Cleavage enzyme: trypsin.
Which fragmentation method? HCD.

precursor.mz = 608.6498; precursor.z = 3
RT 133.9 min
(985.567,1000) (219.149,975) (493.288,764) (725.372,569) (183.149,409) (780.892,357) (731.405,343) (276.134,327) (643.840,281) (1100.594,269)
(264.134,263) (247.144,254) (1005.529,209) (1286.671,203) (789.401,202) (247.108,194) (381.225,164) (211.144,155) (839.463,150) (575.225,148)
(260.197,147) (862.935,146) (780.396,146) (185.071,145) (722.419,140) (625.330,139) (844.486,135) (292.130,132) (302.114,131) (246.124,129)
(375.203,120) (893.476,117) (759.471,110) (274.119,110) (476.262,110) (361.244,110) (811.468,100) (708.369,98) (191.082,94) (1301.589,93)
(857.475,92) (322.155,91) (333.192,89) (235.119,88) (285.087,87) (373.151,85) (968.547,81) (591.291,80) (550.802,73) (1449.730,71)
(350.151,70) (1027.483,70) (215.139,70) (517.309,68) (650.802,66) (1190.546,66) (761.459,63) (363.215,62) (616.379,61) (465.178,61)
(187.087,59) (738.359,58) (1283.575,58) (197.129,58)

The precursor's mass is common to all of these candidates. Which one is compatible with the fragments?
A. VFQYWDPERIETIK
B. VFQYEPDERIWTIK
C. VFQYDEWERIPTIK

VFQYWDPERIETIK, option A.

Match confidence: very high, 99%
Assigned peaks:
260.197 y2
361.244 y3
759.471 y6
985.567 y8
493.288 y8²⁺
1100.594 y9
550.802 y9²⁺
1286.671 y10
643.840 y10²⁺
1449.730 y11
725.372 y11²⁺
789.401 y12²⁺
862.935 y13²⁺
247.144 b2
375.203 b3
968.547 y8-NH3
780.396 y12-H2O²⁺
780.892 y12-NH3²⁺
219.149 a2
197.129 int TI-H2O
215.139 int TI
264.134 int QY-CO
274.119 int WD-CO
276.134 int FQ
292.130 int QY
302.114 int WD
322.155 int YW-CO
350.151 int YW
465.178 int YWD
625.330 int PERIE